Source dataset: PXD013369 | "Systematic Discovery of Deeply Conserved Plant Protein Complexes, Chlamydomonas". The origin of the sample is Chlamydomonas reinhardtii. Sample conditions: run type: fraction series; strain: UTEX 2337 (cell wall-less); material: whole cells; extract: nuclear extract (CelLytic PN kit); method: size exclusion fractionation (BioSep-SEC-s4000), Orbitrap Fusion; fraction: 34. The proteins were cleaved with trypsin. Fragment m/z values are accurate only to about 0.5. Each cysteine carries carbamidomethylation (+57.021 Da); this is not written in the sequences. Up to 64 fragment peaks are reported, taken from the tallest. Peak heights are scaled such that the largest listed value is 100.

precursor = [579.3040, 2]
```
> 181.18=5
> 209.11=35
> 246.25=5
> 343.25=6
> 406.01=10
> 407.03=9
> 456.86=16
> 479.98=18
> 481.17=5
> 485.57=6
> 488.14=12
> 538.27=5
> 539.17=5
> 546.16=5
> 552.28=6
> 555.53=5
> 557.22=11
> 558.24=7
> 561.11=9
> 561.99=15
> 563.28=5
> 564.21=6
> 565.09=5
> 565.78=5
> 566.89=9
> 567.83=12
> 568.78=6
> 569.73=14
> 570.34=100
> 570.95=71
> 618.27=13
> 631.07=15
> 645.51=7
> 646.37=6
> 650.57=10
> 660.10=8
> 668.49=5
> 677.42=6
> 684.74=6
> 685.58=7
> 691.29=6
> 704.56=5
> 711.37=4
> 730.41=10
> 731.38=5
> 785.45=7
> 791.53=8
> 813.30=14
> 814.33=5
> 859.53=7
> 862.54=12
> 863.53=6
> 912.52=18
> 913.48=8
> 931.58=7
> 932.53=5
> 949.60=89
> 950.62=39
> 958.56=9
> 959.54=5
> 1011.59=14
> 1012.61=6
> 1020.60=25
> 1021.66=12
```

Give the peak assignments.
| m/z | ion |
|---|---|
| 246.25 | y2 +VK |
| 677.42 | y6 |
| 791.53 | y7 +N |
| 862.54 | y8 +A |
| 949.60 | y9 +S |
| 1020.60 | y10 +A |
| 209.11 | b2 +HA |
| 538.27 | b6 |
| 813.30 | b8 +FQ |
| 912.52 | b9 +V |
| 456.86 | b9(2+) |
| 1011.59 | b10 +V |
| 931.58 | y9-H2O |
| 181.18 | a2 |
| 785.45 | a8 |
| 570.34 | precursor-H2O(2+) |
| 814.33 | b8 M+1 |
| 863.53 | y8 M+1 |
| 913.48 | b9 M+1 |
| 950.62 | y9 M+1 |
| 1012.61 | b10 M+1 |
| 1021.66 | y10 M+1 |

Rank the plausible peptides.
HASANGFQVVK
Assignment confidence: 0.99

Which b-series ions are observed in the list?
b2, b6, b8, b9 and b10.

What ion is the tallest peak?
The signal at m/z 570.34 is annotated precursor-H2O(2+): the whole peptide after loss of water.